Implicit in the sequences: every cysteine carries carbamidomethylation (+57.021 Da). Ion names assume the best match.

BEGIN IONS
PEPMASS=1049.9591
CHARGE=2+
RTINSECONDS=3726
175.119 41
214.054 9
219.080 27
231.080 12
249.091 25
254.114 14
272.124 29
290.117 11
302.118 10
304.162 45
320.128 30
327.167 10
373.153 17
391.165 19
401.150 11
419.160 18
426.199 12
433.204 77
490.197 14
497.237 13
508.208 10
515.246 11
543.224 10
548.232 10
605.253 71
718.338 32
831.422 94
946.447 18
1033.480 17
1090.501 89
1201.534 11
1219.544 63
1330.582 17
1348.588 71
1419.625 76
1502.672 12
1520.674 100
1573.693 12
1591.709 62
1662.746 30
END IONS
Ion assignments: 175.12 y1 | 304.16 y2 | 433.20 y3 | 548.23 y4 | 605.25 y5 | 718.34 y6 | 831.42 y7 | 946.45 y8 | 1033.48 y9 | 1090.50 y10 | 1219.54 y11 | 1348.59 y12 | 1419.63 y13 | 1520.67 y14 | 1591.71 y15 | 1662.75 y16 | 508.21 b5 | 1201.53 y11-H2O | 1330.58 y12-H2O | 1502.67 y14-H2O | 1573.69 y15-H2O | 272.12 b3-H2O | 419.16 b4-H2O | 490.20 b5-H2O | 515.25 b6-CH4SO | 219.08 int. M(+15.99)A | 231.08 int. TM(+15.99)-H2O | 249.09 int. TM(+15.99) | 290.12 int. M(+15.99)AA | 302.12 int. TM(+15.99)A-H2O | 320.13 int. TM(+15.99)A | 391.17 int. TM(+15.99)AA
Peptide: TSTM(+15.99)AATAQ(+0.98)EGSDLLGDEER
Confidence: high, 99%
Chemical formula: C82H135N23O39S | Calculated monoisotopic mass: 2097.9008 Da | Error: +1.3 ppm | Explained intensity: 92% | Cleavages seen: 16 of 19 | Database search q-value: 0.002 | Residues whose order the peaks leave open: T1-M4

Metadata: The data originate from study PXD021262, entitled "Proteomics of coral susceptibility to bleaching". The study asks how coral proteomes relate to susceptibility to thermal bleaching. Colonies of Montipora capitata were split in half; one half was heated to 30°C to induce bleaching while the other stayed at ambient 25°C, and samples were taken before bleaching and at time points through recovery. Experimental condition: organism: Montipora capitata; material: coral tissue and skeletal matrix. Digestion was done with trypsin. Instrument used: Q Exactive. Fragmentation used: HCD.